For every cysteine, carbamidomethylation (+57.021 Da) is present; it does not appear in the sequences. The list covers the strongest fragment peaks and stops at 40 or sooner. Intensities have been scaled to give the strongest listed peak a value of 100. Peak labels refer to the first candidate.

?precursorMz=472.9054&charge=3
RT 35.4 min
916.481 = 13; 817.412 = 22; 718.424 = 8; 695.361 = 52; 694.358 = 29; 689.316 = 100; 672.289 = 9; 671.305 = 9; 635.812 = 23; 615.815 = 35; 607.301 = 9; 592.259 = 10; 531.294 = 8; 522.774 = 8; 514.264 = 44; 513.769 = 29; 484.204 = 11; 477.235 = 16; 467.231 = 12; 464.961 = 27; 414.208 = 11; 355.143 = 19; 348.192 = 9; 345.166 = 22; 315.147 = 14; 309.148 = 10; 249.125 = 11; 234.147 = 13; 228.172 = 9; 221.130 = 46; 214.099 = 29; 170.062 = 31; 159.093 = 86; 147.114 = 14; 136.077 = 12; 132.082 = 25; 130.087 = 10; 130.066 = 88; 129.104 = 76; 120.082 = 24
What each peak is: y1-H2O at 129.104, y1-NH3 at 130.087, y1 at 147.114, Imm-W at 159.093, VK internal at 228.172, y2 at 234.147, WQ internal at 315.147, y3 at 348.192, parent-NH3³⁺ at 467.231, y4 at 477.235, b3-NH3 at 484.204, y9-H2O²⁺ at 513.769, y9-NH3²⁺ at 514.264, y9²⁺ at 522.774, y5 at 592.259, y10-NH3²⁺ at 607.301, y10²⁺ at 615.815, y6-H2O at 671.305, y6-NH3 at 672.289, y6 at 689.316, y7 at 817.412, y8 at 916.481
Call: WWQVKPDENSK
Estimated confidence: firm, 99%
Not ruled out: n/a
Molecular formula: C65H93N17O19 | Mass error: +7.8 ppm | Bonds covered: 10 of 10 | Taxon: Homo sapiens | Residues whose order the peaks leave open: none

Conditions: Source organism: Homo sapiens. Fragmentation used: HCD.